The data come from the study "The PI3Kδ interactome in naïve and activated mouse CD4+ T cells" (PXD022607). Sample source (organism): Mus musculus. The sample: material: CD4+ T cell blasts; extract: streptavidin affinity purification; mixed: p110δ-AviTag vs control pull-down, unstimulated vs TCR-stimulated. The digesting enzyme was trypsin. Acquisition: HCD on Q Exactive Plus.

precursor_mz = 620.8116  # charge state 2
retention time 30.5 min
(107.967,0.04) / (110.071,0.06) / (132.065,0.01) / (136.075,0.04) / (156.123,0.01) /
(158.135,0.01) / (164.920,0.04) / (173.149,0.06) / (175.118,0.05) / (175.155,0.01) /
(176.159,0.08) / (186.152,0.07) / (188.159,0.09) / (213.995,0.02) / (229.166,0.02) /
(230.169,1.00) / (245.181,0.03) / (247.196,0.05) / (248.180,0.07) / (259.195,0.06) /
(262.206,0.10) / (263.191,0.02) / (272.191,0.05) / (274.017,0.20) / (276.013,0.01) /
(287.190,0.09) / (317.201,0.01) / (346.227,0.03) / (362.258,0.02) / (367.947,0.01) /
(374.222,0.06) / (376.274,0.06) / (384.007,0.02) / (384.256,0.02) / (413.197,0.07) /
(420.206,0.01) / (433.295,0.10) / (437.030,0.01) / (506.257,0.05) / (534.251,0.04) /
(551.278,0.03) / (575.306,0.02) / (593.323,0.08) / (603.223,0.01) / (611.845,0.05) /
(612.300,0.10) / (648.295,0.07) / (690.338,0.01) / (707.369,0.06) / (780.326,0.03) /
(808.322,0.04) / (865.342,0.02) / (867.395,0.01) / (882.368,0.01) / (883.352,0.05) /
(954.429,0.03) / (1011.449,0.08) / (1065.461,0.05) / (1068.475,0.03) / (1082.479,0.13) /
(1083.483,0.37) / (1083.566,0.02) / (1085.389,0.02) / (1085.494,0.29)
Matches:
#1 [TMT6plex]-GSC[Carbamidomethyl]NC[Carbamidomethyl]GK[TMT6plex] | 99%
Mods: a TMT 6/10/11-plex tag on the N-terminus, carbamidomethylation on C3, carbamidomethylation on C5 and a TMT 6/10/11-plex tag on K7; Elemental formula: C43[13C]8H87N13[15N]2O16S2; Precursor error: -1.6 ppm; Intensity explained: 44%; Bond coverage: 6 of 6; From protein: Integrin beta-2 (Itgb2, P11835); Position in protein: 556-562; Order not fixed by the main ion series: none
Fragment assignments:
| m/z | ion |
|---|---|
| 230.17 | intact tag |
| 259.20 | a1 |
| 287.19 | b1 |
| 346.23 | a2 |
| 374.22 | b2 |
| 376.27 | y1 |
| 433.30 | y2 |
| 506.26 | a3 |
| 534.25 | b3 |
| 593.32 | y3 |
| 612.30 | parent-NH3^2 |
| 648.30 | b4 |
| 690.34 | y4-NH3 |
| 707.37 | y4 |
| 780.33 | a5 |
| 808.32 | b5 |
| 865.34 | b6 |
| 867.40 | y5 |
| 954.43 | y6 |